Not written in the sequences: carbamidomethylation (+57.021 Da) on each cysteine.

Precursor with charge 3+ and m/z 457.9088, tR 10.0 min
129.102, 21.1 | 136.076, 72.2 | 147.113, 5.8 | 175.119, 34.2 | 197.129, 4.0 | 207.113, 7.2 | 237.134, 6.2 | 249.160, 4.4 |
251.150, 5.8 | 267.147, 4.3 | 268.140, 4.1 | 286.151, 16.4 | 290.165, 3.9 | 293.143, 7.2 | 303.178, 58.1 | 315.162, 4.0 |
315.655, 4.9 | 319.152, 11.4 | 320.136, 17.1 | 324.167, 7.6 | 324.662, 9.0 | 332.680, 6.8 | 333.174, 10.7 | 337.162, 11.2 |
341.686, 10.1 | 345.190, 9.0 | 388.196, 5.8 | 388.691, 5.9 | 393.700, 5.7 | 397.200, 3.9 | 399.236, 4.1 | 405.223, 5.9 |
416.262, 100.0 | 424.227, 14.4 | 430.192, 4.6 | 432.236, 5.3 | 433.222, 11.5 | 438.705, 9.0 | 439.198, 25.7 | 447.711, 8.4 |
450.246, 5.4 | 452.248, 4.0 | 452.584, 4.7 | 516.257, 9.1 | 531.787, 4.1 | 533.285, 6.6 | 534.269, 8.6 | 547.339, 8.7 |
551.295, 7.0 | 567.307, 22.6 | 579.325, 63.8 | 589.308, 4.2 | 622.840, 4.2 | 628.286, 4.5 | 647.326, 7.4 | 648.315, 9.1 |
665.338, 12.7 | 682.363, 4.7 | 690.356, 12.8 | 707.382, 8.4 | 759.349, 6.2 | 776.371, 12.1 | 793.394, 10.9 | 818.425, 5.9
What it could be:
- QAHLTNQYIQR (99%)
Elemental formula: C59H94N20O18 | Theoretical neutral mass: 1370.7055 Da | Share of listed intensity explained: 69% | Backbone bonds with an ion: 8 of 10 | Observed mass: 1370.705 Da | Residues whose order the peaks leave open: Q1-H3
Identified fragments: {"175.119": "y1", "303.178": "y2", "416.262": "y3", "579.325": "y4", "290.165": "y4^2+", "707.382": "y5", "337.162": "b3", "450.246": "b4", "551.295": "b5", "665.338": "b6", "333.174": "b6^2+", "793.394": "b7", "397.200": "b7^2+", "286.151": "y2-17", "399.236": "y3-17", "690.356": "y5-17", "319.152": "b3-18", "320.136": "b3-17", "432.236": "b4-18", "433.222": "b4-17", "533.285": "b5-18", "534.269": "b5-17", "267.147": "b5-18^2+", "647.326": "b6-18", "648.315": "b6-17", "324.167": "b6-18^2+", "324.662": "b6-17^2+", "776.371": "b7-17", "388.196": "b7-18^2+", "388.691": "b7-17^2+", "251.150": "int(HL)", "136.076": "imm Y"}

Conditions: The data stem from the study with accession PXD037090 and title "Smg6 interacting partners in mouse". The sample was taken from Mus musculus. Sample details: material: chromatoid body from testis; genotype: control (Smg6 floxed, Ngn3-Cre negative); extract: DDX4 immunoprecipitation (chromatoid body isolation). Protein digestion was performed with trypsin. Instrument: LTQ Orbitrap Elite; fragmentation: HCD.